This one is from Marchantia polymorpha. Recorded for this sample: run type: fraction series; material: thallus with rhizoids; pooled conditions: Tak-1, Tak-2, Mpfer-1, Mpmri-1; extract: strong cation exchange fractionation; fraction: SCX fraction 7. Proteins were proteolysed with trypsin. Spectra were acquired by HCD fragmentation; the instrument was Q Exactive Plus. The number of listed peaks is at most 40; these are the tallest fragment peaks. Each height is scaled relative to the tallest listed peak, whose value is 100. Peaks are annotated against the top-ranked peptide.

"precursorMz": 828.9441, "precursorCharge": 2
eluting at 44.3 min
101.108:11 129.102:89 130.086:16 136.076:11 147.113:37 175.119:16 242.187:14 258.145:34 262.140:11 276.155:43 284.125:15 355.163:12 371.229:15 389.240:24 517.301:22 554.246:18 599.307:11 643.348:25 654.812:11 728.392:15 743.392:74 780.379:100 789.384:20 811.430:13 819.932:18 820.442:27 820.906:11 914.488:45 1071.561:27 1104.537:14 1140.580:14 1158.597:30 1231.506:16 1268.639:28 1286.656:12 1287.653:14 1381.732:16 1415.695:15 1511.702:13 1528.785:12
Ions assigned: {"y1": 147.113, "y2": 276.155, "y3": 389.240, "y5": 517.301, "y7": 743.392, "y11": 1071.561, "y12": 1158.597, "y13": 1286.656, "y14": 1415.695, "y15": 1528.785, "b2": 242.187, "b3": 371.229, "b6": 643.348, "b9": 914.488, "b11": 1140.580, "b12++": 599.307, "b13": 1268.639, "b14": 1381.732, "y1-H2O": 129.102, "y1-NH3": 130.086, "y2-H2O": 258.145, "a1": 101.108, "parent-H2O++": 819.932, "parent-NH3++": 820.442, "internal PEG": 284.125, "internal PEGA": 355.163, "y13 M+1": 1287.653}
ID: KLEQSGGTLPEGAIEK, 0.99
Monoisotopic mass: 1655.8730 Da | Mass error: +0.4 ppm | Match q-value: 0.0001 | Organism: Marchantia polymorpha | Residues the ladder does not order: G7-L9, P10-E11